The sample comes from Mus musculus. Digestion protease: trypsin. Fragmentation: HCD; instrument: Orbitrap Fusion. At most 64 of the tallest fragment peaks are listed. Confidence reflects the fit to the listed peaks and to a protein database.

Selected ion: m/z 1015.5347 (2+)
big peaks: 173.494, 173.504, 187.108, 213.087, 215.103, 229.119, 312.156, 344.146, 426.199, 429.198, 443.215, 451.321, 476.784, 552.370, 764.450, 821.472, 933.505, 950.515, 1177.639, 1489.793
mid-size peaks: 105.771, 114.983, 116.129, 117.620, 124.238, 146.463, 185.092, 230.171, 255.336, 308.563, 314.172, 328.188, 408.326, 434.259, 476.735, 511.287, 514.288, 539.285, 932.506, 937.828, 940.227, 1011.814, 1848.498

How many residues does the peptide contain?
The peptide is 16 residues long.

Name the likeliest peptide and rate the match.
VDIDVPDVNIEGPDTK(tmtpro), very high

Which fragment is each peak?
y1 at 451.321, y2 at 552.370, y4 at 764.450, y5 at 821.472, y6 at 950.515, y8 at 1177.639, b2 at 215.103, b3 at 328.188, b4 at 443.215, y6-H2O at 932.506, a2 at 187.108, internal PD-CO at 185.092, internal PD at 213.087, internal DI at 229.119, internal DVP at 312.156, internal DID at 344.146, internal PDVN at 426.199, internal PDVNI at 539.285